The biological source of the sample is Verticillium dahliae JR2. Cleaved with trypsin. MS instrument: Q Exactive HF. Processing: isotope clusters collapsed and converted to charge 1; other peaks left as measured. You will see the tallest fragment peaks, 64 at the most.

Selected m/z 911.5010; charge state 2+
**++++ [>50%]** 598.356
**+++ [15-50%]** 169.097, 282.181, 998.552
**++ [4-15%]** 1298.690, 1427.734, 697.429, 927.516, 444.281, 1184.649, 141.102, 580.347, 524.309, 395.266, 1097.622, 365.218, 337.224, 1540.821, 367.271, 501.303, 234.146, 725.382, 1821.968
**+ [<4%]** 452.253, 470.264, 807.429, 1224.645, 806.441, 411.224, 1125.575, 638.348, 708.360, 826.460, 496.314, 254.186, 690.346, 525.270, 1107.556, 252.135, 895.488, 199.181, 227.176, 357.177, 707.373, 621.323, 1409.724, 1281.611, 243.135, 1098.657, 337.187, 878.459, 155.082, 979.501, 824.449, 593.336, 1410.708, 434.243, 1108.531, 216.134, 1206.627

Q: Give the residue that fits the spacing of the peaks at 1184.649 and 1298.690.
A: Gap: 114.041 | Match: asparagine (N) | Residue mass: 114.043

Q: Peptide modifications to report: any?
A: No modification to report.

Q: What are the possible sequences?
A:
* PAILENSVATEVPGPLSK	confident, 99%

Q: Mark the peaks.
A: 141.102 a2, 155.082 internal PG, 169.097 b2, 199.181 internal IL-CO, 216.134 y2-H2O, 227.176 internal IL, 234.146 y2, 243.135 internal LE, 252.135 internal PGP, 254.186 a3, 282.181 b3, 357.177 internal LEN, 365.218 internal PGPL, 367.271 a4, 395.266 b4, 444.281 y4, 452.253 internal PGPLS, 470.264 internal ILEN, 496.314 a5, 501.303 y5, 524.309 b5, 580.347 y6-H2O, 598.356 y6, 621.323 b6-NH3, 638.348 b6, 697.429 y7, 707.373 b7-H2O, 708.360 b7-NH3, 725.382 b7, 806.441 b8-H2O, 807.429 b8-NH3, 824.449 b8, 826.460 y8, 878.459 b9-NH3, 895.488 b9, 927.516 y9, 979.501 b10-NH3, 998.552 y10, 1097.622 y11, 1107.556 b11-H2O, 1125.575 b11, 1184.649 y12, 1206.627 b12-H2O, 1224.645 b12, 1298.690 y13, 1409.724 y14-H2O, 1410.708 y14-NH3, 1427.734 y14, 1540.821 y15

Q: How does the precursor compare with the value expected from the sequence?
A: Referenced to the computed m/z of 911.5015, the error is -0.5 ppm.

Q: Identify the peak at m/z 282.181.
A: The m/z 282.181 peak is b3, meaning the first 3 residues (PAI), charge 1+.

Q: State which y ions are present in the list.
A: y2, y4, y5, y6, y7, y8, y9, y10, y11, y12, y13, y14 and y15.